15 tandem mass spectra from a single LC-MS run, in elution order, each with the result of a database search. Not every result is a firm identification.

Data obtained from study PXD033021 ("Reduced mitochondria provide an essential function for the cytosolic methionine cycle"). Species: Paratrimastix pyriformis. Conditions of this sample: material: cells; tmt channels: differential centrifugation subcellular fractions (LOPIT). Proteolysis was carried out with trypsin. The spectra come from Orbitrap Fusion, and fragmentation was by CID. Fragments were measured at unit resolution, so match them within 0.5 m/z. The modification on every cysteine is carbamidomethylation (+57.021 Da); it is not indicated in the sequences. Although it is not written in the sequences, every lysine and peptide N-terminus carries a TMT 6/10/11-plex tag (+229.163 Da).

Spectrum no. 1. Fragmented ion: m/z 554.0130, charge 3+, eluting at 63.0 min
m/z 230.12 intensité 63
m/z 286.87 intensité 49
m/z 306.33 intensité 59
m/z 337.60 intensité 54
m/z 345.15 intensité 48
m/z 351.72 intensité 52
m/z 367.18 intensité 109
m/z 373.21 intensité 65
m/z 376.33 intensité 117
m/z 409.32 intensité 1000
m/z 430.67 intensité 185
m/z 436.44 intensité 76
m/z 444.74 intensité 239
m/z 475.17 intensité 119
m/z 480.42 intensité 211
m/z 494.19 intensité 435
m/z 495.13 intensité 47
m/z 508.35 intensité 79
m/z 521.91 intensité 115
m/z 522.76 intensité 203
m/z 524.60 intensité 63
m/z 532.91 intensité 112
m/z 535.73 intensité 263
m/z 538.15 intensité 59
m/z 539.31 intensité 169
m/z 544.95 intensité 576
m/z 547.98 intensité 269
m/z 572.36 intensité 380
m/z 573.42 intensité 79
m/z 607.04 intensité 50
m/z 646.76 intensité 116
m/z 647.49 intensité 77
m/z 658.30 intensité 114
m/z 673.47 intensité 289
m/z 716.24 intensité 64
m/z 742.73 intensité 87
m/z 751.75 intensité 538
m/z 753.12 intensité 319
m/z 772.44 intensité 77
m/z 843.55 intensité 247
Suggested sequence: DKN(+0.98)AVTPVK
How sure: 0.99
Close rivals: none
Error: -0.2 ppm; Cleavages seen: 7 of 8; Observed mass: 1659.017 Da
Interpreted peaks: 376.33 is y_1+, 572.36 is y_3+, 286.87 is y_3++, 673.47 is y_4+, 772.44 is y_5+, 843.55 is y_6+, 658.30 is y_8++, 345.15 is b_1+, 351.72 is b_2++, 409.32 is b_3++, 444.74 is b_4++, 494.19 is b_5++, 544.95 is b_6++, 535.73 is b_6-H2O++, 547.98 is p-H2O+++, 573.42 is y_3+ isotope

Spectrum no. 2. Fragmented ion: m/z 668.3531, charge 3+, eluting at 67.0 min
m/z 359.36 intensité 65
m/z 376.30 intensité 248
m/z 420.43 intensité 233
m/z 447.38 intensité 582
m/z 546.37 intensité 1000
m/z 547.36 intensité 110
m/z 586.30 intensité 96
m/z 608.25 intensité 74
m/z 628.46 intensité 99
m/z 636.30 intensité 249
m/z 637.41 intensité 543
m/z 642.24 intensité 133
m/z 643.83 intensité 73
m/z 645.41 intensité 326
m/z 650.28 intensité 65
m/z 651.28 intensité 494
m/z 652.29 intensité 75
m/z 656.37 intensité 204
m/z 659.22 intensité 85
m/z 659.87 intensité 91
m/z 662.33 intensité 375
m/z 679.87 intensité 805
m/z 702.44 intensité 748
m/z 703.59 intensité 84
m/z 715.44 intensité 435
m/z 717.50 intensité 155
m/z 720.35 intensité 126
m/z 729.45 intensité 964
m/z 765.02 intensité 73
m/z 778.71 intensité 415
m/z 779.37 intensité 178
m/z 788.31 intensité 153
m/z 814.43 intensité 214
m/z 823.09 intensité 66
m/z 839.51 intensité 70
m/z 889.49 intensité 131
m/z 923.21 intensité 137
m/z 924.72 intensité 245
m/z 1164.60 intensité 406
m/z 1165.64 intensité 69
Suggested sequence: EQVMATCDHGVVAK
How sure: 0.99
Close rivals: none
Error: -0.3 ppm; Cleavages seen: 11 of 13; Observed mass: 2002.037 Da; Termini: one end was not made by the enzyme
Interpreted peaks: 376.30 is y_1+, 447.38 is y_2+, 546.37 is y_3+, 645.41 is y_4+, 702.44 is y_5+, 839.51 is y_6+, 420.43 is y_6++, 608.25 is y_9++, 643.83 is y_10++, 823.09 is y_13++, 586.30 is b_3+, 717.50 is b_4+, 788.31 is b_5+, 889.49 is b_6+, 1164.60 is b_8+, 651.28 is b_9++, 679.87 is b_10++, 729.45 is b_11++, 778.71 is b_12++, 628.46 is y_4-NH3+, 642.24 is b_9-H2O++, 720.35 is b_11-H2O++, 662.33 is p-H2O+++, 547.36 is y_3+ isotope, 703.59 is y_5+ isotope, 1165.64 is b_8+ isotope

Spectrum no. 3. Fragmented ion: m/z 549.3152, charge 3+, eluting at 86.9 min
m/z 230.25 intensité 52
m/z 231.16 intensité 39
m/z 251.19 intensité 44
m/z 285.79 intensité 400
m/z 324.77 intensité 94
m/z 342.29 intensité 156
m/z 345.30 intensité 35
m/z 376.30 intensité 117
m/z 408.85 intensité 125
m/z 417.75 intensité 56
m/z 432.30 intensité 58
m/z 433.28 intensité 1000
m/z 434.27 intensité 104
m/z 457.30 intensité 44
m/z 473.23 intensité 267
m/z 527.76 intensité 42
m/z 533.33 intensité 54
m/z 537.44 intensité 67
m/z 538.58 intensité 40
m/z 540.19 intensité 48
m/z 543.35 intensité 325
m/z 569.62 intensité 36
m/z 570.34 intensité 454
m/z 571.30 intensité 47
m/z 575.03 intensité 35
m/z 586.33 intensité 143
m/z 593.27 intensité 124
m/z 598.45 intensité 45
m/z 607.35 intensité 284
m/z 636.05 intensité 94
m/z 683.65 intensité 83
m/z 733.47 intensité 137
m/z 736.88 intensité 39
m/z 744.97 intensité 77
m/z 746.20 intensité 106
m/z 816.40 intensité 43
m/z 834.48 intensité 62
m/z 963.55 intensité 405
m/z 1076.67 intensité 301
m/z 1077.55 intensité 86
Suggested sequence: DQLFTELHGK
How sure: 0.99
Close rivals: none
Error: -0.2 ppm; Cleavages seen: 9 of 9; Observed mass: 1644.924 Da; Termini: one end was not made by the enzyme
Interpreted peaks: 376.30 is y_1+, 433.28 is y_2+, 570.34 is y_3+, 285.79 is y_3++, 683.65 is y_4+, 342.29 is y_4++, 457.30 is y_6++, 345.30 is b_1+, 473.23 is b_2+, 586.33 is b_3+, 733.47 is b_4+, 834.48 is b_5+, 417.75 is b_5++, 963.55 is b_6+, 1076.67 is b_7+, 607.35 is b_8++, 636.05 is b_9++, 816.40 is b_5-H2O+, 408.85 is b_5-H2O++, 598.45 is b_8-H2O++, 543.35 is p-H2O+++, 434.27 is y_2+ isotope, 571.30 is y_3+ isotope, 1077.55 is b_7+ isotope

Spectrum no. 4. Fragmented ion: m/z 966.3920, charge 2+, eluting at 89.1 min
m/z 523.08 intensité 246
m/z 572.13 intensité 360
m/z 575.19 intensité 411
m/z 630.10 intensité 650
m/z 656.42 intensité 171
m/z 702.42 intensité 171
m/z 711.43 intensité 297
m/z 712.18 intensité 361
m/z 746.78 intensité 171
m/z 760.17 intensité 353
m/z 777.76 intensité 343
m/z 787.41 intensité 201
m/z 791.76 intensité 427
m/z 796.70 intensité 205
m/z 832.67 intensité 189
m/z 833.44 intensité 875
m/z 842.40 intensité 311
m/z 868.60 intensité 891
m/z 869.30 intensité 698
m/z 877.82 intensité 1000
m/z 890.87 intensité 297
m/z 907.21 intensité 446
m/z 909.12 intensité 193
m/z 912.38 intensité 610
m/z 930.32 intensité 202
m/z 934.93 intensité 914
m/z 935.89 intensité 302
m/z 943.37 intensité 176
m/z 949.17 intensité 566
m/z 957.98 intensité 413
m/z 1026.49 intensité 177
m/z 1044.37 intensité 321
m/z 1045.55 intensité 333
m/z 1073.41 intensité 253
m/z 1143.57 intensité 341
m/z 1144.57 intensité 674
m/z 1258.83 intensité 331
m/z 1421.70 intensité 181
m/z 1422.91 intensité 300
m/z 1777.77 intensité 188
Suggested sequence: DDDANFHVDYCTAC
How sure: 0.99
Close rivals: none
Error: +1.5 ppm; Cleavages seen: 6 of 13; Observed mass: 1930.769 Da; Termini: one end was not made by the enzyme
Interpreted peaks: 575.19 is b_3+, 760.17 is b_5+, 907.21 is b_6+, 1044.37 is b_7+, 523.08 is b_7++, 1143.57 is b_8+, 1421.70 is b_10+, 711.43 is b_10++, 1026.49 is b_7-H2O+, 702.42 is b_10-H2O++

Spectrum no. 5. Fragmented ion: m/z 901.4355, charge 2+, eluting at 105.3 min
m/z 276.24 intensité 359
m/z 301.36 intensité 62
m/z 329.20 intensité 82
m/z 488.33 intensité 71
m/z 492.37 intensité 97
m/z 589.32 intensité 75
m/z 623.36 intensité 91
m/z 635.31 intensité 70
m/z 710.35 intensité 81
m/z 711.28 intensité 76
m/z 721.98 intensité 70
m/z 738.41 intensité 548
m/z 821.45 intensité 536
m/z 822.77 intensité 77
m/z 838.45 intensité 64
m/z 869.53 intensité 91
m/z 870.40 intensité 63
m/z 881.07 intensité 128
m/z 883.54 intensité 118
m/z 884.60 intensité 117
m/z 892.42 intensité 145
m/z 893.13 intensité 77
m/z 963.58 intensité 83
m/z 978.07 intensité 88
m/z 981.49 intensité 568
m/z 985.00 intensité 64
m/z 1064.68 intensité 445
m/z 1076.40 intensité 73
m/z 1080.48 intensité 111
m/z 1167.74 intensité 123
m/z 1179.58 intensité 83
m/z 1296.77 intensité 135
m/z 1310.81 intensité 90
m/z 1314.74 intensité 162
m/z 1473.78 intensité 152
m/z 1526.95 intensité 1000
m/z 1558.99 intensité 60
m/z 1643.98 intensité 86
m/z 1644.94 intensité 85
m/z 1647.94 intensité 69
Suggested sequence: VYMDQDVSFPDTR
How sure: 0.99
Close rivals: none
Error: +0.5 ppm; Cleavages seen: 9 of 12; Observed mass: 1800.856 Da; Termini: one end was not made by the enzyme
Interpreted peaks: 276.24 is y_2+, 488.33 is y_4+, 635.31 is y_5+, 821.45 is y_7+, 1064.68 is y_9+, 1179.58 is y_10+, 1310.81 is y_11+, 1473.78 is y_12+, 329.20 is b_1+, 492.37 is b_2+, 623.36 is b_3+, 738.41 is b_4+, 981.49 is b_6+, 1080.48 is b_7+, 1167.74 is b_8+, 1314.74 is b_9+, 1526.95 is b_11+, 963.58 is b_6-H2O+, 1296.77 is b_9-H2O+, 301.36 is a_1+, 710.35 is a_4+, 838.45 is a_5+, 892.42 is p-H2O++

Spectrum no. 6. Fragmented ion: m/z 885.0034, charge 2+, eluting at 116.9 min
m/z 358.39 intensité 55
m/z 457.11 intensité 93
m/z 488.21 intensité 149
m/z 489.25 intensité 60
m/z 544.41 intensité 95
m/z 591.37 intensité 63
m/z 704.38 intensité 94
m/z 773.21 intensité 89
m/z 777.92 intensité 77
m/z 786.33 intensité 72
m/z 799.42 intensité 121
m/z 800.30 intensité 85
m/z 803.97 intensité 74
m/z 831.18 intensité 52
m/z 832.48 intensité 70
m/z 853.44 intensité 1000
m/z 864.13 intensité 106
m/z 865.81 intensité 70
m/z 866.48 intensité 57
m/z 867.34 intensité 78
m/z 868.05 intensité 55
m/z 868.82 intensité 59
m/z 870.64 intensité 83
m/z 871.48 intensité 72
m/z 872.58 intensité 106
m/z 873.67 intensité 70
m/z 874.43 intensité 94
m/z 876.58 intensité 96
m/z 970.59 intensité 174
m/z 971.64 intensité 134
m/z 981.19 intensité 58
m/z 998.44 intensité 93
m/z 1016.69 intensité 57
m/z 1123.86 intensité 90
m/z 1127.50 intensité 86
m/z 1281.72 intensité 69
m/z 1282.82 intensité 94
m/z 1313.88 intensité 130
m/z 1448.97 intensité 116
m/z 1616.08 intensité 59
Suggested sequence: AGVSVEVVPVDLEAR
How sure: 0.75
Close rivals: none
Observed mass: 1767.992 Da
Interpreted peaks: 488.21 is y_4+, 799.42 is y_7+, 358.39 is b_2+, 457.11 is b_3+, 544.41 is b_4+, 871.48 is b_7+, 970.59 is b_8+, 1281.72 is b_11+, 853.44 is b_7-H2O+, 489.25 is y_4+ isotope, 971.64 is b_8+ isotope

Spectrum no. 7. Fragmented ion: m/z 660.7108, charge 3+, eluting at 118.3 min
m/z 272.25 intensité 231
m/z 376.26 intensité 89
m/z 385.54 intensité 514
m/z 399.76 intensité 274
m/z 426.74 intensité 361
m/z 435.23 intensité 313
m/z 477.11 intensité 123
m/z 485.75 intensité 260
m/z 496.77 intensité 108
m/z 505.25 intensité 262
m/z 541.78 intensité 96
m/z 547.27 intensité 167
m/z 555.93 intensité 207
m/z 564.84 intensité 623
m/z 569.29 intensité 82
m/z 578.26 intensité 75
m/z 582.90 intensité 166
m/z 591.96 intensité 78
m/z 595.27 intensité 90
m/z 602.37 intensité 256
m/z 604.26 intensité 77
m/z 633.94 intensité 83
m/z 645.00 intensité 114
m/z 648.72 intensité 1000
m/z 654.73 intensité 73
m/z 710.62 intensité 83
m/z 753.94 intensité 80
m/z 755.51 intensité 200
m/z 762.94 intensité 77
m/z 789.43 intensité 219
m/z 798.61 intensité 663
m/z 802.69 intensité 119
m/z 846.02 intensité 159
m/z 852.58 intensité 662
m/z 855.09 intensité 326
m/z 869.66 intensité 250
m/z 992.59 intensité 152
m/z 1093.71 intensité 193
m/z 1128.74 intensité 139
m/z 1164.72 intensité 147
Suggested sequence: VICPVATGTPGELALPR
How sure: 0.99
Close rivals: none
Error: +1.5 ppm; Cleavages seen: 8 of 16; Observed mass: 1979.111 Da
Interpreted peaks: 272.25 is y_2+, 385.54 is y_3+, 755.51 is y_7+, 852.58 is y_8+, 426.74 is y_8++, 591.96 is y_12++, 602.37 is b_3+, 869.66 is b_6+, 1128.74 is b_9+, 564.84 is b_9++, 762.94 is b_13++, 855.09 is b_15++, 1093.71 is y_11-H2O+, 1164.72 is y_12-H2O+, 582.90 is y_12-H2O++, 555.93 is b_9-H2O++, 604.26 is b_10-H2O++, 753.94 is b_13-H2O++, 789.43 is b_14-H2O++, 846.02 is b_15-H2O++, 798.61 is b_5+ or b_14++, 654.73 is p-H2O+++

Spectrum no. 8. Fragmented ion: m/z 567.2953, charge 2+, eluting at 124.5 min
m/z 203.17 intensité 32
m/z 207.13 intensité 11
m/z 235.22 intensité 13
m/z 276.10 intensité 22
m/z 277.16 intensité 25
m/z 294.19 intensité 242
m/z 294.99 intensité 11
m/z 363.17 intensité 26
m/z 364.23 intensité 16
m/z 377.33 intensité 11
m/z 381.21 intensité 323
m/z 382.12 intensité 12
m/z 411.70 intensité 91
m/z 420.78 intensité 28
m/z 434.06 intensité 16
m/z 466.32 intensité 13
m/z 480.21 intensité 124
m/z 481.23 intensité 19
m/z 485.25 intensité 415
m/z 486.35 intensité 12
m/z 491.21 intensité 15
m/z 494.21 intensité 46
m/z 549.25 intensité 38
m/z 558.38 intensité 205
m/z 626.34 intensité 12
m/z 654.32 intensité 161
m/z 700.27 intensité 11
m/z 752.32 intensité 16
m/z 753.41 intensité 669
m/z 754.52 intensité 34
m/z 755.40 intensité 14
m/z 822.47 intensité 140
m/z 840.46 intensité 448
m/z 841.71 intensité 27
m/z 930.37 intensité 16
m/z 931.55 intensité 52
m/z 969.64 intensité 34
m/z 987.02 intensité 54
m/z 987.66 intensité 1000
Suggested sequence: GFGYVSFQ
How sure: 0.99
Close rivals: none
Error: +0.4 ppm; Cleavages seen: 4 of 7; Observed mass: 1132.576 Da; Termini: one end was not made by the enzyme
Interpreted peaks: 294.19 is y_2+, 381.21 is y_3+, 480.21 is y_4+, 654.32 is b_4+, 753.41 is b_5+, 840.46 is b_6+, 987.66 is b_7+, 276.10 is y_2-H2O+, 277.16 is y_2-NH3+, 363.17 is y_3-H2O+, 822.47 is b_6-H2O+, 969.64 is b_7-H2O+, 558.38 is p-H2O++, 382.12 is y_3+ isotope, 481.23 is y_4+ isotope, 754.52 is b_5+ isotope

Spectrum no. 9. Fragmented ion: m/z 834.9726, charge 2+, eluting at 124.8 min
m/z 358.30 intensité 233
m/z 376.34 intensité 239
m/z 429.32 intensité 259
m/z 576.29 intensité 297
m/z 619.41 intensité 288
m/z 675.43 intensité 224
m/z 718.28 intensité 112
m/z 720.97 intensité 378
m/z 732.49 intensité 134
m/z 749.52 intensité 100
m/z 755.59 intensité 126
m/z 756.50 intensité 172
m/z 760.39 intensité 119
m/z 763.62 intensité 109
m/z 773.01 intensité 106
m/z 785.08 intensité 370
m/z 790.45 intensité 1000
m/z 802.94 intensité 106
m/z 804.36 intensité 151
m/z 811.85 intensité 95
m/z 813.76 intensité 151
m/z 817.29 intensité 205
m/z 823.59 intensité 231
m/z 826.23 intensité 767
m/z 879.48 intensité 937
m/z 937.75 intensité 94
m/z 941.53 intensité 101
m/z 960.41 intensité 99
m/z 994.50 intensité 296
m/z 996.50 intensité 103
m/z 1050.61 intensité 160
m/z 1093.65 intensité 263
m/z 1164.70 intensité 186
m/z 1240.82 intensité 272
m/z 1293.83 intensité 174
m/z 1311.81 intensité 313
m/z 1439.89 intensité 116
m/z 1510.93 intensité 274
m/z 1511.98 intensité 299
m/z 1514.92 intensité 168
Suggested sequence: QAFVDFLNEK
How sure: 0.99
Close rivals: none
Error: +1.1 ppm; Cleavages seen: 9 of 9; Observed mass: 1667.931 Da; Termini: one end was not made by the enzyme
Interpreted peaks: 376.34 is y_1+, 619.41 is y_3+, 732.49 is y_4+, 879.48 is y_5+, 994.50 is y_6+, 1093.65 is y_7+, 1240.82 is y_8+, 1311.81 is y_9+, 358.30 is b_1+, 429.32 is b_2+, 576.29 is b_3+, 675.43 is b_4+, 790.45 is b_5+, 1050.61 is b_7+, 1164.70 is b_8+, 1293.83 is b_9+ or y_9-H2O+, 826.23 is p-H2O++

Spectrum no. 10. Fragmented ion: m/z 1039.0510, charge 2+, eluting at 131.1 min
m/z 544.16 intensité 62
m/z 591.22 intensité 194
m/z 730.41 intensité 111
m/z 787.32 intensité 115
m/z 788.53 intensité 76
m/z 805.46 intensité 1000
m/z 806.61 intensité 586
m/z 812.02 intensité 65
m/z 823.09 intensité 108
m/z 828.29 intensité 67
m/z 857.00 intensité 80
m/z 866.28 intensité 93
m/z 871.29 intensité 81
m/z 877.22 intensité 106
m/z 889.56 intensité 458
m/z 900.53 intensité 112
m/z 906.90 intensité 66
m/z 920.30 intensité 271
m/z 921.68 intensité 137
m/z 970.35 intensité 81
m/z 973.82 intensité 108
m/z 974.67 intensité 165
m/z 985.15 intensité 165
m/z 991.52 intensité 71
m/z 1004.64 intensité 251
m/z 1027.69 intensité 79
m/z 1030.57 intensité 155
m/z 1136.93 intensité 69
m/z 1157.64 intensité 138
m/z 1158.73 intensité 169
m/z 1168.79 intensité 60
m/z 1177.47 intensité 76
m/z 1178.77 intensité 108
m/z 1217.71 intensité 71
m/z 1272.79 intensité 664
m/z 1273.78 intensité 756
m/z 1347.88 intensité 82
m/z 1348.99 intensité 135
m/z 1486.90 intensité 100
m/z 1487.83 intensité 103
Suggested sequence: EGGAWGISGIN(+0.98)TIPGVYR
How sure: 0.90
Close rivals: none
Error: +1.5 ppm; Cleavages seen: 7 of 17; Observed mass: 2076.087 Da
Interpreted peaks: 591.22 is y_5+, 805.46 is y_7+, 920.30 is y_8+, 1177.47 is y_11+, 1347.88 is y_13+, 544.16 is b_4+, 730.41 is b_5+, 787.32 is b_6+, 900.53 is b_7+, 1157.64 is b_10+, 1272.79 is b_11+, 1486.90 is b_13+, 1273.78 is y_12-NH3+, 806.61 is y_7+ isotope, 1487.83 is b_13+ isotope

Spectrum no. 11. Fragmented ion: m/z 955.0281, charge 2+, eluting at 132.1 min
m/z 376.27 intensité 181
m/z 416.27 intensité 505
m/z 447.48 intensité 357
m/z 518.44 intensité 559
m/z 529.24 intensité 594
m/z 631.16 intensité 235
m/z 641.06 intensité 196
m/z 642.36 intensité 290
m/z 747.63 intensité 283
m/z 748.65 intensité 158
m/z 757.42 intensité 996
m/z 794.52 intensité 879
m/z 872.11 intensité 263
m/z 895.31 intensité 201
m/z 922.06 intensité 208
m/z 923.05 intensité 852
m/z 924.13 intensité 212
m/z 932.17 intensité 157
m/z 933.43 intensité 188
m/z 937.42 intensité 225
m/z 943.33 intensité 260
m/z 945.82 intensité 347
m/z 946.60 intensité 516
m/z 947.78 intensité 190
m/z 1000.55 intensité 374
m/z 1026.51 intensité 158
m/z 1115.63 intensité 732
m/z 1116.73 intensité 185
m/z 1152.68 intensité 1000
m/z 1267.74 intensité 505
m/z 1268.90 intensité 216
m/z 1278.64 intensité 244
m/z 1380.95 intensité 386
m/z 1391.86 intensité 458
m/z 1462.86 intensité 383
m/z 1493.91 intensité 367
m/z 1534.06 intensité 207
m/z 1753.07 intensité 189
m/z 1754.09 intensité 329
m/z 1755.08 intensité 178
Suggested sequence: WLLDN(+0.98)QDYIAAK
How sure: 0.60
Close rivals: WLLDNQ(+0.98)DYIAAK (0.35)
The site of the modification is ambiguous.
Observed mass: 1908.042 Da
Interpreted peaks for the leading candidate: 376.27 is y_1+, 447.48 is y_2+, 518.44 is y_3+, 794.52 is y_5+, 1152.68 is y_8+, 1267.74 is y_9+, 1380.95 is y_10+, 1493.91 is y_11+, 747.63 is y_11++, 416.27 is b_1+, 529.24 is b_2+, 642.36 is b_3+, 757.42 is b_4+, 1000.55 is b_6+, 1115.63 is b_7+, 1278.64 is b_8+, 1391.86 is b_9+, 1462.86 is b_10+, 1534.06 is b_11+, 945.82 is p-H2O++, 1116.73 is b_7+ isotope, 1268.90 is y_9+ isotope

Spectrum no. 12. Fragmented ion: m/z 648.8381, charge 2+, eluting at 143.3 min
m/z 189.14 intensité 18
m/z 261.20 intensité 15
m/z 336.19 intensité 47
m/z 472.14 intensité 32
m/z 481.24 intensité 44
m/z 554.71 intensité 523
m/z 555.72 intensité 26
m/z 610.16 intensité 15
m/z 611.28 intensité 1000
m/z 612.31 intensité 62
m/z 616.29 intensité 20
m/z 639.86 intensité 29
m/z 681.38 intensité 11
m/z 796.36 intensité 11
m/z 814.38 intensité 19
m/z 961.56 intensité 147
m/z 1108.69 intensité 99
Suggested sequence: AEADPTFFLG
How sure: 0.90
Close rivals: none
Error: +1.2 ppm; Cleavages seen: 4 of 9; Observed mass: 1295.662 Da; Termini: one end was not made by the enzyme
Interpreted peaks: 189.14 is y_2+, 336.19 is y_3+, 681.38 is y_6+, 616.29 is b_4+, 814.38 is b_6+, 961.56 is b_7+, 1108.69 is b_8+, 639.86 is p-H2O++

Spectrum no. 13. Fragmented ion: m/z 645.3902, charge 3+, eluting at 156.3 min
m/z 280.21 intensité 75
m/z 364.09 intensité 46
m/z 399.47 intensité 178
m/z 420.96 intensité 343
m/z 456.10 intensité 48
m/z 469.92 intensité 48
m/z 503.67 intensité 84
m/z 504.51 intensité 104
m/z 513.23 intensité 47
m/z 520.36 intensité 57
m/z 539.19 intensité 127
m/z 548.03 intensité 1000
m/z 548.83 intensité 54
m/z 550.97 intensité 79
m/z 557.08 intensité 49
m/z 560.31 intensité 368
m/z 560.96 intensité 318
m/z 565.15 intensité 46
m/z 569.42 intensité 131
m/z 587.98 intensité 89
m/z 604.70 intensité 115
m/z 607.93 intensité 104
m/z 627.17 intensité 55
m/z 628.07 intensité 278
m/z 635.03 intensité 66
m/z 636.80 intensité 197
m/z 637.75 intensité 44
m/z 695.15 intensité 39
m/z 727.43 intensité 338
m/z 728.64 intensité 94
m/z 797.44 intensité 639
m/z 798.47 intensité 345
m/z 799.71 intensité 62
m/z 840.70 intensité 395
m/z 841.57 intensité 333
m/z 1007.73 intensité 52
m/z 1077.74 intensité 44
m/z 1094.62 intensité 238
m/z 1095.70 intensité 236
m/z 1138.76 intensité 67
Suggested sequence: ILTAVLPSLPIEN(+0.98)APR
How sure: 0.80
Close rivals: none
Observed mass: 1933.149 Da
Interpreted peaks: 797.44 is y_7+, 399.47 is y_7++, 1094.62 is y_10+, 548.03 is y_10++, 604.70 is y_11++, 727.43 is b_5+, 840.70 is b_6+, 420.96 is b_6++, 569.42 is b_9++, 560.31 is b_9-H2O++, 798.47 is y_7+ isotope

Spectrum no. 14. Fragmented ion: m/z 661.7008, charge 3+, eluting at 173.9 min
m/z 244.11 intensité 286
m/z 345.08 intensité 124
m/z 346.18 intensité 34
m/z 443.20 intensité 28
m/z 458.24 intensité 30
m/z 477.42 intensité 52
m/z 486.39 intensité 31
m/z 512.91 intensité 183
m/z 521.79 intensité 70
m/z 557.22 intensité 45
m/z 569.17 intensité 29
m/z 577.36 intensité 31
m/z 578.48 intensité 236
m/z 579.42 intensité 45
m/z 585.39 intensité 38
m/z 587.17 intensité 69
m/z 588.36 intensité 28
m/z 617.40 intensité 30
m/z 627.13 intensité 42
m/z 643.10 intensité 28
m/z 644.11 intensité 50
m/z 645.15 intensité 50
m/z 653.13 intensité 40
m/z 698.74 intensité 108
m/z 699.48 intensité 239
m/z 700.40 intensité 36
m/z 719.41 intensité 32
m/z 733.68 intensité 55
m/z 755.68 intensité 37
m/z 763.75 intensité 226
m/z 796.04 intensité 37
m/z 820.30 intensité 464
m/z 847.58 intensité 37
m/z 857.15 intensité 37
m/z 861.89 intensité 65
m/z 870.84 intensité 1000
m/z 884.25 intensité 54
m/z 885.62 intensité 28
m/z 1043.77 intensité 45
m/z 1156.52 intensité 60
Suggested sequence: LDPDTLSALQLEITPQ
How sure: 0.90
Close rivals: none
Error: +1.6 ppm; Cleavages seen: 7 of 15; Observed mass: 1982.081 Da; Termini: one end was not made by the enzyme
Interpreted peaks: 244.11 is y_2+, 345.08 is y_3+, 587.17 is y_5+, 884.25 is b_6+, 521.79 is b_8++, 578.48 is b_9++, 698.74 is b_11++, 763.75 is b_12++, 820.30 is b_13++, 870.84 is b_14++, 512.91 is b_8-H2O++, 588.36 is y_5+ isotope

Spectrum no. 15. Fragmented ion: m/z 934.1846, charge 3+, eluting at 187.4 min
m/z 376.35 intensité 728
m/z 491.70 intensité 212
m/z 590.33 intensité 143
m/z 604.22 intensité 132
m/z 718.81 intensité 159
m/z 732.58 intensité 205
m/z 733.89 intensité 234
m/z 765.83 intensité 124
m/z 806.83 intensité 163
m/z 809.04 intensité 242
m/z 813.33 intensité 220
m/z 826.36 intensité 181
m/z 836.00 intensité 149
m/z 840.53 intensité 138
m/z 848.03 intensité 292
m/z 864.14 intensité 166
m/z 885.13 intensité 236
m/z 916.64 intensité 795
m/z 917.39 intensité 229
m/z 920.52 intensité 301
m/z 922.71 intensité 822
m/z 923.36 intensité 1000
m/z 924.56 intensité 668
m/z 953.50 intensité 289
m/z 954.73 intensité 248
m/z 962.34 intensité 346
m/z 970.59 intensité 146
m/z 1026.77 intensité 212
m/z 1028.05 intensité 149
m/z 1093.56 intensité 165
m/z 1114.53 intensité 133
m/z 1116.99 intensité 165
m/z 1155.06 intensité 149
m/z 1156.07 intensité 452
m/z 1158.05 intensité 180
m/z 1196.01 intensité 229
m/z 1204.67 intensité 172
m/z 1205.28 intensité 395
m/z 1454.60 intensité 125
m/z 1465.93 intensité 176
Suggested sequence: LVNPDDPISDGIFLLTEQIN(+0.98)K
How sure: 0.85
Close rivals: none
Error: +0.3 ppm; Cleavages seen: 5 of 20; Observed mass: 2799.532 Da
Interpreted peaks: 376.35 is y_1+, 732.58 is y_4+, 1465.93 is b_12+, 733.89 is b_12++, 970.59 is b_16++, 1156.07 is b_19++